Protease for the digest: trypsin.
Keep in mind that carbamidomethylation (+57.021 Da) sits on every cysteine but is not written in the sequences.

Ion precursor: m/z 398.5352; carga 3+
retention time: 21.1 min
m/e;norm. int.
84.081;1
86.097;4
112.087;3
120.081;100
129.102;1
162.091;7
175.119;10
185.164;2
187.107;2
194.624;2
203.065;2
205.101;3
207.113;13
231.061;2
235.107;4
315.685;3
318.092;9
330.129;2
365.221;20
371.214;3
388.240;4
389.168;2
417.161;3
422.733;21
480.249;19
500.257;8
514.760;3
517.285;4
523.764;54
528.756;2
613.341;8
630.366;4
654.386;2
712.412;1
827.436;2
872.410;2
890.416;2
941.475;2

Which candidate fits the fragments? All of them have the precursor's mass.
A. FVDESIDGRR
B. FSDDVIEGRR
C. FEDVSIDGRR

Choice B, FSDDVIEGRR.

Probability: 99%
Peak assignments:
  120.081 F immonium
  523.764 y9++
  422.733 y7++
  365.221 y6++
  480.249 y8++
  207.113 a2
  175.119 y1
  318.092 int. SDD
  613.341 y5-NH3
  500.257 y4-NH3
  86.097 L/I immonium
  388.240 y3
  517.285 y4
  235.107 b2
  630.366 y5
  315.685 y5++
  417.161 int. SDDV
  514.760 y9-H2O++
  371.214 y3-NH3
  112.087 R-NH3 immonium
  203.065 int. SD
  194.624 y3++
  231.061 int. DD
  330.129 int. DDV
  827.436 y7-NH3
  941.475 y8-H2O
  712.412 y6-NH3